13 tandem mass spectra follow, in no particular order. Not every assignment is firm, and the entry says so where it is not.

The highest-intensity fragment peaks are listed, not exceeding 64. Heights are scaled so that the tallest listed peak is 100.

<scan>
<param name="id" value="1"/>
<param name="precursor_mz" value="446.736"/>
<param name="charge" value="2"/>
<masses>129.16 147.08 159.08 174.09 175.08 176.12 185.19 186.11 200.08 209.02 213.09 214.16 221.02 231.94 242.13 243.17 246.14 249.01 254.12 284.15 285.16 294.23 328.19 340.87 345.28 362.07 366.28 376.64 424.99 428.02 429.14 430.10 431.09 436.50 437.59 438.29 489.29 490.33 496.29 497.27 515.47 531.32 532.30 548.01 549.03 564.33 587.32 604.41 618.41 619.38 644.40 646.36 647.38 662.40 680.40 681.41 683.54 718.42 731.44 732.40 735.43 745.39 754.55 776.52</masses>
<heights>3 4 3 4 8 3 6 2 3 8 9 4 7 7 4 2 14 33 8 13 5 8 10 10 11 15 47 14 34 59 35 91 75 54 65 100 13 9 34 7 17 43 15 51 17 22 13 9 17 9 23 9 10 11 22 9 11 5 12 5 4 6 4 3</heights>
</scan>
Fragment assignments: 175.08 [y1] | 221.02 [a2] | 231.94 [b2-17] | 246.14 [y2] | 249.01 [b2] | 328.19 [y3-17] | 345.28 [y3] | 362.07 [b3] | 437.59 [precursor-18^2] | 531.32 [y5] | 532.30 [y5 iso1] | 548.01 [b5] | 549.03 [b5 iso1] | 644.40 [y6] | 647.38 [b6] | 718.42 [b7]
Potential peptides:
* Q[Ammonia-loss]HIDAVAR, 70%

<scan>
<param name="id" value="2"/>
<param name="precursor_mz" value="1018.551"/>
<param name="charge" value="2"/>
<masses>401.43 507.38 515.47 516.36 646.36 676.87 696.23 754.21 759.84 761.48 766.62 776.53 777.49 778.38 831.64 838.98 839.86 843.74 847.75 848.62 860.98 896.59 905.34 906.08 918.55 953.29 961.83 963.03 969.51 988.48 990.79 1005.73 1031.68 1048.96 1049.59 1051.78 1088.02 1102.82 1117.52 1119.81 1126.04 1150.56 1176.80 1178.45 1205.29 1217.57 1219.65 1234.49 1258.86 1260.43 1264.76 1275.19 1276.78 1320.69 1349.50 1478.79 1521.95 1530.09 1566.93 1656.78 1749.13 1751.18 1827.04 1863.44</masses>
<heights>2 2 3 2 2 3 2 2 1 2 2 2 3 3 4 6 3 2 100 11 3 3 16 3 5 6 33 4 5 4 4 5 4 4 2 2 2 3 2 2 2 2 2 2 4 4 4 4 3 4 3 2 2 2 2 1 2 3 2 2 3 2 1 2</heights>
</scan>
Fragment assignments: 401.43 [y3] | 515.47 [y4] | 646.36 [y5] | 761.48 [b7-17] | 831.64 [y7] | 847.75 [y15^2] | 905.34 [y16^2] | 918.55 [y8] | 961.83 [y17^2] | 1005.73 [b9] | 1031.68 [y9] | 1258.86 [y11] | 1521.95 [b14] | 1749.13 [b16]
Potential peptides:
* [Carbamyl]-ALDPPQLQVISNAMNLLR, 85%

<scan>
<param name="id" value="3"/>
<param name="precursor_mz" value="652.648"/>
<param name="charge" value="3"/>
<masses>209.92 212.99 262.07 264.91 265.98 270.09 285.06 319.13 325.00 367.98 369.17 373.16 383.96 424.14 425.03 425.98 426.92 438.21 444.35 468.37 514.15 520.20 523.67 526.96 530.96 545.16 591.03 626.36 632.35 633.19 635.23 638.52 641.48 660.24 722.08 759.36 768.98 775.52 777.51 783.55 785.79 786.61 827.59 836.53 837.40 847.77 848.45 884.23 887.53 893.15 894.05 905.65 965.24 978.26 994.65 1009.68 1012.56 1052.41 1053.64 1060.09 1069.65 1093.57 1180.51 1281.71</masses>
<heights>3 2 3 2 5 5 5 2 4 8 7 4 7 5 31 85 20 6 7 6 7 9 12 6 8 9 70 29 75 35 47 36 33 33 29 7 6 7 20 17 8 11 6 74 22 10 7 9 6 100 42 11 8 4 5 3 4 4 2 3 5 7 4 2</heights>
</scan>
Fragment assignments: 262.07 [y2] | 285.06 [b2] | 373.16 [y3-18] | 444.35 [y8^2] | 514.15 [b4] | 545.16 [y5-18] | 660.24 [y6] | 722.08 [y13^2] | 759.36 [y7] | 783.55 [b14^2] | 785.79 [y14^2] | 836.53 [y15^2] | 847.77 [b15^2] | 884.23 [y16-18^2] | 887.53 [y8] | 893.15 [y16^2] | 905.65 [b16^2] | 1069.65 [b9] | 1180.51 [b10-17]
Potential peptides:
* [Carbamyl]-QLTQTTHTDKVPGDEDK, 85%

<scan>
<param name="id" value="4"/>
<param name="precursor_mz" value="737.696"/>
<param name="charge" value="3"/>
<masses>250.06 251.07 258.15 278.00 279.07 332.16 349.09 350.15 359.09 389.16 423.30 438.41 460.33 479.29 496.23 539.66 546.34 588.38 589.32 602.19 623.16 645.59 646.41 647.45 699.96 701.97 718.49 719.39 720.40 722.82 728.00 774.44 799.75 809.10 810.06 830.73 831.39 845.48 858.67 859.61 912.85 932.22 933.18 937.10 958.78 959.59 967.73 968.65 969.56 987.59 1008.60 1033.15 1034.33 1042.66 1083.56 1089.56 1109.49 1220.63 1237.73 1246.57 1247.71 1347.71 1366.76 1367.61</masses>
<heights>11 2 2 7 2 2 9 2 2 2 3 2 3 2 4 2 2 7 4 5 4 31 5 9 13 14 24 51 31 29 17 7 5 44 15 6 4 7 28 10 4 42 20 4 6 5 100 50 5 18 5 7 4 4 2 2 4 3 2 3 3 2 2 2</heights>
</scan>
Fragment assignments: 250.06 [a2] | 278.00 [b2] | 349.09 [b3] | 350.15 [b3 iso1] | 423.30 [y8^2] | 460.33 [y4] | 496.23 [b4] | 546.34 [b9-18^2] | 588.38 [y5] | 645.59 [y17^3] | 699.96 [y18^3] | 719.39 [b12^2] | 774.44 [y7] | 809.10 [y14^2] | 845.48 [y8] | 858.67 [y15^2] | 932.22 [y16^2] | 967.73 [y17^2] | 1008.60 [b8] | 1033.15 [b18^2] | 1109.49 [b9] | 1220.63 [b10-17]
Potential peptides:
* [Carbamidomethyl]-GYAFVHFETQEAADKAIEK, 65%

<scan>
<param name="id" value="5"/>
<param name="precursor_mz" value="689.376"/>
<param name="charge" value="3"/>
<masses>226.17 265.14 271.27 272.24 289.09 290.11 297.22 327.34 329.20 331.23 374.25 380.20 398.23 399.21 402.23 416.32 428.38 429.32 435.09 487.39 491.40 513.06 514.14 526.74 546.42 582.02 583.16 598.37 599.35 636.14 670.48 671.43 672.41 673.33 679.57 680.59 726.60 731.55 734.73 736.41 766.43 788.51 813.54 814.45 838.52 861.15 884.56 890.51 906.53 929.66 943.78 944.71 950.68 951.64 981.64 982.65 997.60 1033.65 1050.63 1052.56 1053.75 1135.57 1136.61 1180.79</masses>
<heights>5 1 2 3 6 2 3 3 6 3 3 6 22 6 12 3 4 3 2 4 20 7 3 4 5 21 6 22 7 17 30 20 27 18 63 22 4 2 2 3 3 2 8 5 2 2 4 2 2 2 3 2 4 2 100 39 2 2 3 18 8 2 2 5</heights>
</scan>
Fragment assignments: no assignments
Potential peptides: no confident match

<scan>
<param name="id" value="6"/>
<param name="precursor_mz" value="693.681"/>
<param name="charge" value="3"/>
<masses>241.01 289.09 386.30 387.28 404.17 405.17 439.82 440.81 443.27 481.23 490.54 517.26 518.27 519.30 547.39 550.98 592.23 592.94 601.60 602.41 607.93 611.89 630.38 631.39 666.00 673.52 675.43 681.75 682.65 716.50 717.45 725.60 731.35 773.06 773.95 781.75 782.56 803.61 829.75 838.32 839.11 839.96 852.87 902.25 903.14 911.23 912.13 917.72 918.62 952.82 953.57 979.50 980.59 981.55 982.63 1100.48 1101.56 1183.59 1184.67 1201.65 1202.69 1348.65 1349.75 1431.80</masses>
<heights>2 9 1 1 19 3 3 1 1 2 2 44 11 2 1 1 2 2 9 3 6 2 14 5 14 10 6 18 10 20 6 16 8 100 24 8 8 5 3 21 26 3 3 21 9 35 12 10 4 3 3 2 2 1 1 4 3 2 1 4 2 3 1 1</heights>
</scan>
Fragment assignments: 241.01 [b2-18] | 289.09 [y2] | 404.17 [y3] | 405.17 [y3 iso1] | 439.82 [y7^2] | 481.23 [y8-18^2] | 517.26 [y4] | 518.27 [y4 iso1] | 592.23 [b10-18^2] | 601.60 [b10^2 or y15-18^3] | 630.38 [y5] | 631.39 [y5 iso1] | 666.00 [b11-18^2] | 681.75 [y11^2] | 716.50 [b12-18^2] | 725.60 [b12^2] | 731.35 [y6] | 773.06 [b13-18^2] | 781.75 [b13^2] | 838.32 [b14^2] | 911.23 [y15^2] | 952.82 [b16^2] | 979.50 [y8] | 1100.48 [b9] | 1101.56 [b9 iso1] | 1183.59 [b10-18] | 1184.67 [b10-18 iso1] | 1201.65 [b10] | 1202.69 [b10 iso1] | 1348.65 [b11] | 1349.75 [b11 iso1]
Potential peptides:
* [Carbamyl]-SQPFVDHVFTFTILDNR, 85%

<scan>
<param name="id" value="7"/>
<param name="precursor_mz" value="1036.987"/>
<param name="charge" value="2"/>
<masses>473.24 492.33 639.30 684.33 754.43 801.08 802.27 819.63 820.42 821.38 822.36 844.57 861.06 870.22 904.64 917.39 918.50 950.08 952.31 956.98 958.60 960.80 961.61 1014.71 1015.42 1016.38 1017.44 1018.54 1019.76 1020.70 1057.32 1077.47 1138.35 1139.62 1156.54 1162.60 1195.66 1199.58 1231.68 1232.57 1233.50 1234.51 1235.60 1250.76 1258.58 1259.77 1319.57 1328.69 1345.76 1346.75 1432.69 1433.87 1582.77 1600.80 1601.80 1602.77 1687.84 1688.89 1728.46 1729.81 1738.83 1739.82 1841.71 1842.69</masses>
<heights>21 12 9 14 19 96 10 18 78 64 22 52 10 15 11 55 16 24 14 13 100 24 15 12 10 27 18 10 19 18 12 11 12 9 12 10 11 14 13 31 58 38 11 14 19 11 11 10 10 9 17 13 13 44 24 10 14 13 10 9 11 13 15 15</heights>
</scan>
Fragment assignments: 473.24 [b4] | 492.33 [y4] | 639.30 [y5] | 754.43 [y6] | 801.08 [y15^2] | 844.57 [y16^2] | 917.39 [y7] | 918.50 [y7 iso1] | 958.60 [y18^2] | 1016.38 [y8] | 1017.44 [y8 iso1] | 1057.32 [b11] | 1138.35 [b12-18] | 1139.62 [b12-17] | 1156.54 [b12] | 1258.58 [y11] | 1259.77 [y11 iso1] | 1319.57 [b13] | 1328.69 [y12-17] | 1345.76 [y12] | 1346.75 [y12 iso1] | 1432.69 [y13] | 1433.87 [y13 iso1] | 1582.77 [y15-18] | 1600.80 [y15] | 1601.80 [y15 iso1] | 1687.84 [y16] | 1688.89 [y16 iso1] | 1841.71 [b17] | 1842.69 [b17 iso1]
Potential peptides:
* [Carbamyl]-NDLSPASSGNAVYDFFIGR, 85%

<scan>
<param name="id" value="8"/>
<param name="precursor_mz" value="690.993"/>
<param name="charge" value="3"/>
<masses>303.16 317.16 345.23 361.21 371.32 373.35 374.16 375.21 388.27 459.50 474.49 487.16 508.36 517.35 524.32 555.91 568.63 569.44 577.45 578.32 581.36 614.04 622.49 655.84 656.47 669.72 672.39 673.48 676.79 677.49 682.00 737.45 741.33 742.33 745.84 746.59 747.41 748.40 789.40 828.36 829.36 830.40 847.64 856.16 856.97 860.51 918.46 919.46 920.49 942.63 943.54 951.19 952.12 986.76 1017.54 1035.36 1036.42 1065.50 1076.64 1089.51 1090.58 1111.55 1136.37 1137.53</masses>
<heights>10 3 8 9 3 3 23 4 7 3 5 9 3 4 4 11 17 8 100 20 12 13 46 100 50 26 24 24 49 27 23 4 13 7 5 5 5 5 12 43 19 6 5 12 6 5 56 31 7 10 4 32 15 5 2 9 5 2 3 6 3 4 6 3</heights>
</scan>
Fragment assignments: 361.21 [y3] | 371.32 [y6^2] | 508.36 [b9^2] | 524.32 [y4] | 577.45 [y10^2] | 581.36 [y5] | 622.49 [b11^2] | 741.33 [y6] | 742.33 [y6 iso1] | 745.84 [b13^2] | 789.40 [b7] | 828.36 [y7] | 829.36 [y7 iso1] | 856.16 [b15^2] | 918.46 [b8] | 919.46 [b8 iso1] | 951.19 [y16^2]
Potential peptides:
* VAFERGEEPGK[Carbamyl]SC[Carbamidomethyl]GYSVR, 90%

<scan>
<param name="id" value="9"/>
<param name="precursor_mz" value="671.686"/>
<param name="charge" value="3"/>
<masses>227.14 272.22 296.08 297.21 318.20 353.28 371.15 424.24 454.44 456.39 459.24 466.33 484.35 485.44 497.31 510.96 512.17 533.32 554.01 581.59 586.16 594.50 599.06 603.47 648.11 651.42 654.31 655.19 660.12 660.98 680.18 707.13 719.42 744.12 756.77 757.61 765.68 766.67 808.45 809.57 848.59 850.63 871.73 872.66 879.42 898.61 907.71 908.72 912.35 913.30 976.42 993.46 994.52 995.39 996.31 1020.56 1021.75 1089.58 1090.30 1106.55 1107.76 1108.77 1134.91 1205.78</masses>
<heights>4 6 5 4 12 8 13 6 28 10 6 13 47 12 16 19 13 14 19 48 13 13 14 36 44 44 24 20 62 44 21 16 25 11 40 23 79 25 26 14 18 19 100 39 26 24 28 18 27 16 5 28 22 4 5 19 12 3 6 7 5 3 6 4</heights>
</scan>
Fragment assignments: no assignments
Potential peptides: none found

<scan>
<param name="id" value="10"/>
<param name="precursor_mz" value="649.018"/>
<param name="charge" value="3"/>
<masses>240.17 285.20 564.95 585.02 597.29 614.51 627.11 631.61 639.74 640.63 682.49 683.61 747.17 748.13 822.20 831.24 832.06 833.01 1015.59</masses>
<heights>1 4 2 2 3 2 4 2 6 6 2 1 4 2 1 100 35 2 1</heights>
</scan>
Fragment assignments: 285.20 [b2] | 597.29 [y16^3] | 640.63 [y11^2] | 747.17 [y13^2] | 831.24 [y15^2]
Potential peptides:
* [Carbamidomethyl]-VKPAPDETSFSEALLKR, 30%
* VK[Carbamidomethyl]PAPDETSFSEALLKR, 5%
The fragments leave the site open.

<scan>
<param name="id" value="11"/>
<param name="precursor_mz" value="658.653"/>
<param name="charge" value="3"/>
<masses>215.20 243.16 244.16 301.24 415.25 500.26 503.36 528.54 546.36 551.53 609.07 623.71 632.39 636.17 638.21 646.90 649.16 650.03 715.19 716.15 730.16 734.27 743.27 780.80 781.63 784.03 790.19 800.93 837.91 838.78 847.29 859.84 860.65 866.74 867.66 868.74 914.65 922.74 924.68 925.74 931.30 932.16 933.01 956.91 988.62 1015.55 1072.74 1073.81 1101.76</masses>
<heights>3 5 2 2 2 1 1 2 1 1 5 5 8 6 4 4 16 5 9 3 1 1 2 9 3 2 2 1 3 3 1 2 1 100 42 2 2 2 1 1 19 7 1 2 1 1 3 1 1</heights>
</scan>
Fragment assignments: 215.20 [a2] | 243.16 [b2] | 415.25 [b4] | 609.07 [y10^2] | 649.16 [y11-18^2] | 715.19 [y12^2] | 780.80 [y13^2] | 837.91 [y14^2] | 866.74 [y15^2] | 931.30 [y16^2]
Potential peptides:
* IEGDMIVC[Carbamidomethyl]AAYAH[Carbamidomethyl]ELPK, 40%
* IEGDMIVC[Carbamidomethyl]AAYAHE[Carbamidomethyl]LPK, 25%
The fragments leave the site open.

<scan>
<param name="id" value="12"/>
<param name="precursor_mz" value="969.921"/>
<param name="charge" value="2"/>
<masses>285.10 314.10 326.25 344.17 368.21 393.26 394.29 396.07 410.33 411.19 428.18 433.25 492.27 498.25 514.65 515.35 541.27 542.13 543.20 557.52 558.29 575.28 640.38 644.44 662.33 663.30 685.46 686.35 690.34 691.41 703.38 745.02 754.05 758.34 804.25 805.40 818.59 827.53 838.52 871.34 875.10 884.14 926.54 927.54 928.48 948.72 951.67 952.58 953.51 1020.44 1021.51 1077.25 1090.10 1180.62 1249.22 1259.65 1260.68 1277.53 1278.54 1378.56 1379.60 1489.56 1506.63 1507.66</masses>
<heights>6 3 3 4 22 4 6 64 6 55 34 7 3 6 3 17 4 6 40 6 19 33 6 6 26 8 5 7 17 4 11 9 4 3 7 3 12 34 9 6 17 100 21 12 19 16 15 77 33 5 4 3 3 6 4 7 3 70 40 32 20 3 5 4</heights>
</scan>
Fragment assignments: 433.25 [b3] | 492.27 [y4] | 543.20 [b4-18] | 575.28 [y5-18] | 644.44 [b5-18] | 662.33 [b5] | 663.30 [b5 iso1] | 690.34 [y6] | 691.41 [y6 iso1] | 745.02 [y13-18^2] | 754.05 [y13^2] | 804.25 [y7] | 805.40 [y7 iso1] | 818.59 [y14-18^2] | 827.53 [y14^2] | 875.10 [y15-18^2] | 884.14 [y15^2] | 1180.62 [y10] | 1259.65 [y11-18] | 1260.68 [y11-18 iso1] | 1277.53 [y11] | 1278.54 [y11 iso1] | 1378.56 [y12] | 1379.60 [y12 iso1] | 1489.56 [y13-17] | 1506.63 [y13] | 1507.66 [y13 iso1]
Potential peptides:
* [Carbamyl]-ELFQTPC[Carbamidomethyl]TDNPTTDEK, 85%

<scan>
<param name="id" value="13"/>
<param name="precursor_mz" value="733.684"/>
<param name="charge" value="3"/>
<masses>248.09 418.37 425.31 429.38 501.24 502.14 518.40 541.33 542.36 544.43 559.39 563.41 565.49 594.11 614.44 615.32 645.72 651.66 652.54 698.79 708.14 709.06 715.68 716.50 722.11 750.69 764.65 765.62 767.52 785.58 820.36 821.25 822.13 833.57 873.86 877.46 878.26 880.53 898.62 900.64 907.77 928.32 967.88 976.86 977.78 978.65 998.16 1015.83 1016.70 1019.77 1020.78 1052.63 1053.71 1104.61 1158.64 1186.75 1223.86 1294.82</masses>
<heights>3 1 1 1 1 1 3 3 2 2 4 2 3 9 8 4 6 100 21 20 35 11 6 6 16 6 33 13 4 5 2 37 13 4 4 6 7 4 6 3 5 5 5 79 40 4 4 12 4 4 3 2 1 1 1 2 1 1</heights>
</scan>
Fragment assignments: 248.09 [b2] | 541.33 [b5-18] | 559.39 [b5] | 565.49 [y10^2] | 594.11 [y11^2] | 651.66 [y12^2 or y18^3] | 698.79 [y13-18^2] | 708.14 [y13^2] | 764.65 [y14^2] | 767.52 [b7-18] | 785.58 [b7] | 821.25 [y15^2] | 877.46 [y16^2] | 880.53 [b8-18] | 898.62 [b8] | 976.86 [y18^2]
Potential peptides:
* C[Carbamidomethyl]SPTLLLLN[Deamidated]GQAAC[Carbamidomethyl]HMAQGR, 85%
* C[Carbamidomethyl]SPTLLLLNGQ[Deamidated]AAC[Carbamidomethyl]HMAQGR, 5%
The fragments leave the site open.

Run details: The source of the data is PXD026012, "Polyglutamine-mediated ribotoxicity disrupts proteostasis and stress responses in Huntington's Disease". Species in the dataset: Homo sapiens and Mus musculus. The peptides come from proteins digested with trypsin. Fragment m/z values are accurate only to about 0.5.